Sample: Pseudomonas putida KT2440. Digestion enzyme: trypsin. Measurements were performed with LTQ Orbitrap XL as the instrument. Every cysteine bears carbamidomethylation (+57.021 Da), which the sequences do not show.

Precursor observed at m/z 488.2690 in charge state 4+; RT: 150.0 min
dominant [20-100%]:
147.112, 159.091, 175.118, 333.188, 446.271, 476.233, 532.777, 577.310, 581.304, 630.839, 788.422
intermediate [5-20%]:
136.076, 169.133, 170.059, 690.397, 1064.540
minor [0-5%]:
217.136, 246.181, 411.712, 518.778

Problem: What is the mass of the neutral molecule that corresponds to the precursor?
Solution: Computed: 1949.047 Da. Method: (m/z − 1.00728) × 4.

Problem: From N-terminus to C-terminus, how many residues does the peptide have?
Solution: 17 residues in total.

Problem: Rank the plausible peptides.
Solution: QLRSEHAELPVLMLSAR, firm

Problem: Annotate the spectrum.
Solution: 175.118 -> y1; 333.188 -> y3; 446.271 -> y4; 577.310 -> y5; 690.397 -> y6; 411.712 -> b7^2+; 476.233 -> b8^2+; 1064.540 -> b9; 532.777 -> b9^2+; 581.304 -> b10^2+; 630.839 -> b11^2+